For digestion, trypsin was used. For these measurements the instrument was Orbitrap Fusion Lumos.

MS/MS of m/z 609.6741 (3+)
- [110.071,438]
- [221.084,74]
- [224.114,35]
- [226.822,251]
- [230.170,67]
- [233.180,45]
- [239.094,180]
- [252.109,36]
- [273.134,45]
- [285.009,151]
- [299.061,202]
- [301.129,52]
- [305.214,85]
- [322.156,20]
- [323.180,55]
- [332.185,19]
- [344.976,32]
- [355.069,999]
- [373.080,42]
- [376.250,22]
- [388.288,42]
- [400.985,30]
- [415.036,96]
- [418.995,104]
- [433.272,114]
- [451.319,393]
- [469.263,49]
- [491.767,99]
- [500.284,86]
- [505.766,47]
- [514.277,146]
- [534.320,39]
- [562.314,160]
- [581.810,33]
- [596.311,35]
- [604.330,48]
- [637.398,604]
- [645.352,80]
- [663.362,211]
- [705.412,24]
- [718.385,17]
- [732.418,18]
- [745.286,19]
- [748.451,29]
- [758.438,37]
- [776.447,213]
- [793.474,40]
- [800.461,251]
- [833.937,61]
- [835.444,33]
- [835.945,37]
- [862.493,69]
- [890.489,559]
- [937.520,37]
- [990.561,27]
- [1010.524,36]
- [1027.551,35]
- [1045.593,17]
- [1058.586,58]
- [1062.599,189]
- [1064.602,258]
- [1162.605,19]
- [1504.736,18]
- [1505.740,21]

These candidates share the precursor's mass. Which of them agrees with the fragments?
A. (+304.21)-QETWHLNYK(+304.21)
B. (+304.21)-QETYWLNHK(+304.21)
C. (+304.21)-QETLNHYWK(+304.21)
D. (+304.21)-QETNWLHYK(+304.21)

C, peptide (+304.21)-QETLNHYWK(+304.21). Matches (b and y ions) = 4 for A, 4 for B, 12 for C and 4 for D.

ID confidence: confident
Matched peaks:
| m/z | ion |
|---|---|
| 451.319 | y1 |
| 637.398 | y2 |
| 800.461 | y3 |
| 937.520 | y4 |
| 469.263 | y4++ |
| 433.272 | b1 |
| 562.314 | b2 |
| 663.362 | b3 |
| 776.447 | b4 |
| 890.489 | b5 |
| 1027.551 | b6 |
| 514.277 | b6++ |
| 645.352 | b3-H2O |
| 758.438 | b4-H2O |
| 1010.524 | b6-NH3 |
| 505.766 | b6-NH3++ |
| 534.320 | a2 |
| 748.451 | a4 |
| 862.493 | a5 |
| 224.114 | int. NH-CO |
| 252.109 | int. NH |
| 273.134 | int. HY-CO |
| 301.129 | int. HY |
| 110.071 | imm(H) |
| 305.214 | whole tag |